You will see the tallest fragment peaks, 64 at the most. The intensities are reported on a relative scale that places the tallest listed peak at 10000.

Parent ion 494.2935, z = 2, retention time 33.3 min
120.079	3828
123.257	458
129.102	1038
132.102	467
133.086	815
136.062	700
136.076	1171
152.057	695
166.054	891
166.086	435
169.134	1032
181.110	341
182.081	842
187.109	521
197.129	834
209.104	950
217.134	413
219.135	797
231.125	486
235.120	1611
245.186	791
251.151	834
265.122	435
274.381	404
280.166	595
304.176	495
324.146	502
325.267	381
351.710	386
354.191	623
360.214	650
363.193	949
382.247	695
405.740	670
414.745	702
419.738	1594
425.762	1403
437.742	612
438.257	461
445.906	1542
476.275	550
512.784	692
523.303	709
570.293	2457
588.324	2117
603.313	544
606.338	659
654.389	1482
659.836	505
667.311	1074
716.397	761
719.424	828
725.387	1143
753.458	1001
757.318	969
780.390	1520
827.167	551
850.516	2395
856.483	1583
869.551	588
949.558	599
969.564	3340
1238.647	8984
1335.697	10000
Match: HPVSGKHIL
Assignment confidence: 99%
Modifications: none
Theoretical neutral mass: 986.5661 Da
Mass error: +6.4 ppm
Intensity explained: 23%
Bonds covered: 6 of 8
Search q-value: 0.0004
Observed mass: 986.572 Da
Stretches of unproven order: S4-K6
Annotation:
132.102,y_1
235.120,b_2
245.186,y_2
363.193,b_7-H2O++
382.247,y_3
419.738,b_8-H2O++
425.762,y_8++
588.324,b_6-H2O
606.338,b_6
654.389,y_6
725.387,b_7-H2O
753.458,y_7
850.516,y_8
856.483,b_8

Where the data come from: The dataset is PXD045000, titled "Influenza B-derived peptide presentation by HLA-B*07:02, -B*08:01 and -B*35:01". Organism(s): Homo sapiens. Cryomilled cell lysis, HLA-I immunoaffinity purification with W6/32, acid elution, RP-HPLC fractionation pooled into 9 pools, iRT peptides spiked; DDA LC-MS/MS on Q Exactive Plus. The workflow contained no protease digestion step.